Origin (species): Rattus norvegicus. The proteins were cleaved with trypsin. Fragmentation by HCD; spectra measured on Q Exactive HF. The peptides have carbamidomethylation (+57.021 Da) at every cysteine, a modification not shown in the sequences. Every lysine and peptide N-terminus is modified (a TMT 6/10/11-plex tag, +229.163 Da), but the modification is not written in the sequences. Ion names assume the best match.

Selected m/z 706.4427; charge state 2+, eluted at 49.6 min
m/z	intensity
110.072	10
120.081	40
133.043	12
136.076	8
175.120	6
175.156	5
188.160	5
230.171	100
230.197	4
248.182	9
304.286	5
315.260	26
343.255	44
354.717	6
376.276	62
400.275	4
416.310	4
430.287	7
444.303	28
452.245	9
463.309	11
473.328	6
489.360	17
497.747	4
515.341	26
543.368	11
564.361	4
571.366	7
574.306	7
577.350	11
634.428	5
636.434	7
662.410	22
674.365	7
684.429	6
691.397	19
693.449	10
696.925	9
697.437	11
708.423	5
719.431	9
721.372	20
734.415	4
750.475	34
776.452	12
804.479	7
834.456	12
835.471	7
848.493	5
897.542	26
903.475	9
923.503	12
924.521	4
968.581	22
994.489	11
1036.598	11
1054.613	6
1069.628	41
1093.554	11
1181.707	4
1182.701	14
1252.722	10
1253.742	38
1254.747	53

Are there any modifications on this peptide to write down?
No reportable modification.

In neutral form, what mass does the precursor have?
Neutral mass: 1410.871 Da; formula: (m/z − 1.00728) × 2.

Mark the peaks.
imm F 120.08, tag ion 230.17, a1 315.26, b1 343.26, y1 376.28, a2 416.31, b2 444.30, y2 489.36, b3 515.34, y3 636.43, b4 662.41, y4 693.45, precursor-H2O++ 697.44, b5 719.43, y5 750.48, b6 776.45, y6 897.54, y7 968.58, b8 1036.60, y8 1069.63

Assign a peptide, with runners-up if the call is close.
LTAFGGFLK
Confidence: very high
Not ruled out: none found

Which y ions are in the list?
y1, y2, y3, y4, y5, y6, y7 and y8.